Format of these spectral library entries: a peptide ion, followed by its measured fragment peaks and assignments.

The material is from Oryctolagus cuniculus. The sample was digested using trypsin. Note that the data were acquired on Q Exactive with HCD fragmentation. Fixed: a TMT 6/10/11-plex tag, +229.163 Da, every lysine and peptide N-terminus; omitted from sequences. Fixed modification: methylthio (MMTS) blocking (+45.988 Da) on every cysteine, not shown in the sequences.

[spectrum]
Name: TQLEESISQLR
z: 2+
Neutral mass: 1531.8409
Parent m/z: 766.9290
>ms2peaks
106.675 = 32; 111.536 = 31; 116.890 = 26; 121.475 = 25; 122.578 = 31; 149.959 = 27;
155.082 = 32; 175.119 = 100 y1; 225.381 = 34; 228.490 = 44; 230.170 = 86 cleaved tag; 293.077 = 28;
313.928 = 29; 331.567 = 30; 451.597 = 25; 459.274 = 38 b2; 498.802 = 31; 542.242 = 40;
645.334 = 32; 703.409 = 33 y6; 769.771 = 29; 832.449 = 45 y7; 917.473 = 45 b6; 1202.629 = 40 y10;
1375.715 = 49; 1407.109 = 32
Est. probability: 99%

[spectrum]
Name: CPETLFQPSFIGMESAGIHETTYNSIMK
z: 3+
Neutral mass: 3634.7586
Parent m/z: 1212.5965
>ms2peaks
101.071 = 11 Imm-Q; 110.072 = 77 Imm-H; 120.081 = 71 Imm-F; 158.137 = 6; 161.208 = 7; 167.081 = 16 int. PS-H2O;
185.092 = 16 int. PS; 188.159 = 9; 189.069 = 10 int. GM; 191.314 = 7; 228.475 = 8; 230.170 = 100 cleaved tag;
234.123 = 7; 239.113 = 8 int. HE-CO; 244.321 = 8; 251.150 = 9 int. IH; 267.108 = 20 int. HE; 276.134 = 21 int. FQ;
289.383 = 7; 304.166 = 8; 314.149 = 9 int. PSF-H2O; 328.150 = 22 int. PET; 332.160 = 15 int. PSF; 351.172 = 20 a1;
376.275 = 45 y1; 379.167 = 50 b1; 398.532 = 7; 507.315 = 33 y2; 605.263 = 23 b3; 620.396 = 9 y3;
624.541 = 8; 645.448 = 9; 688.298 = 11 b4-H2O; 706.311 = 33 b4; 707.430 = 32 y4; 790.181 = 12;
791.395 = 13 a5; 819.393 = 54 b5; 821.472 = 27 y5; 966.461 = 52 b6; 983.484 = 10; 984.532 = 10 y6;
985.539 = 18; 1023.546 = 9; 1066.518 = 15 a7; 1085.583 = 13 y7; 1094.522 = 81 b7; 1176.773 = 8;
1186.626 = 27 y8; 1255.356 = 7; 1315.668 = 18 y9; 1425.672 = 12 b10; 1452.740 = 12 y10; 1453.724 = 20;
1622.836 = 10 y12; 1783.414 = 9; 1929.882 = 9; 2298.822 = 11; 2465.142 = 9; 2698.021 = 9;
2725.595 = 9; 2876.870 = 9; 2929.210 = 8; 3333.815 = 12
Est. probability: 99%

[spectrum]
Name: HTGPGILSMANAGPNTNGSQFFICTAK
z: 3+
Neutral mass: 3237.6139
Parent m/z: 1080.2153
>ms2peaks
104.053 = 10 Imm-M; 153.906 = 7; 155.081 = 11 int. GP; 173.150 = 10; 175.272 = 7; 186.087 = 11 int. AN;
212.102 = 37 int. PN; 216.097 = 14 int. NT; 230.170 = 67 cleaved tag; 269.124 = 20 int. GPN; 295.440 = 8; 297.101 = 7;
300.785 = 8; 313.150 = 23 int. PNT; 340.190 = 30 b5++; 367.228 = 39 b1; 376.275 = 64 y1; 382.735 = 41;
396.731 = 25 b6++; 447.312 = 26 y2; 453.272 = 24 b7++; 468.276 = 23 b2; 487.784 = 58 b8-H2O++; 496.789 = 24 b8++;
525.297 = 22 b3; 544.015 = 8; 548.360 = 25 y3; 553.304 = 25 b9-H2O++; 679.371 = 31 b5; 690.366 = 9 b12++;
697.357 = 100 y4; 710.368 = 12 b13-NH3++; 764.456 = 25 a6; 792.456 = 42 b6; 810.440 = 62 y5; 878.204 = 9;
905.539 = 44 b7; 957.507 = 61 y6; 992.567 = 18 b8; 1075.901 = 8; 1104.568 = 37 y7; 1123.613 = 11 b9;
1124.610 = 14 b9 iso1; 1194.645 = 16 b10; 1232.634 = 19 y8; 1308.680 = 27 b11; 1310.686 = 11; 1336.751 = 11;
1379.721 = 25 b12; 1436.735 = 17 b13; 2204.920 = 11; 2556.790 = 11; 2827.014 = 11
Est. probability: 99%

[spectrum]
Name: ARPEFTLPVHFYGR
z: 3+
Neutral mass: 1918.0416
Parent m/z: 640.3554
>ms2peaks
110.071 = 100 Imm-H; 112.087 = 8 Imm-R-NH3; 115.087 = 4; 120.081 = 35 Imm-F; 133.061 = 4; 136.076 = 8 Imm-Y;
157.108 = 4 y1-H2O; 158.092 = 6 y1-NH3; 169.133 = 8; 175.119 = 16 y1; 227.102 = 7 int. PE; 229.158 = 6 b2++;
230.170 = 11 cleaved tag; 232.139 = 4 y2; 257.140 = 6 int. HF-CO; 283.144 = 6; 285.134 = 14 int. HF; 328.208 = 10;
334.187 = 8 int. PVH; 340.168 = 23 y5++; 342.205 = 9 b4++; 378.177 = 4 y3-NH3; 395.204 = 7 y3; 401.741 = 5;
408.272 = 21; 412.199 = 4; 415.285 = 6; 430.253 = 6; 438.229 = 4 y7++; 440.281 = 8 b2-NH3;
444.249 = 5; 452.265 = 15; 457.257 = 10 b6-H2O++; 464.815 = 4; 466.263 = 11 b6++; 486.794 = 4;
500.794 = 4; 508.807 = 14; 522.805 = 22 b7++; 524.352 = 5; 542.272 = 27 y4; 571.331 = 8 b8++;
606.868 = 6; 620.865 = 18 b9++; 631.379 = 4; 662.301 = 4 y5-NH3; 666.375 = 6 b4-NH3; 668.446 = 4;
679.330 = 18 y5; 689.395 = 4 b10++; 778.396 = 8 y6; 790.144 = 4; 813.444 = 4 b5-NH3; 875.453 = 27 y7;
880.964 = 4; 903.523 = 5; 914.491 = 6 b6-NH3; 1016.605 = 5 a7; 1044.598 = 5 b7; 1077.314 = 4;
1089.297 = 4; 1212.727 = 8 a9; 1240.723 = 4 b9; 1515.265 = 4
Est. probability: 99%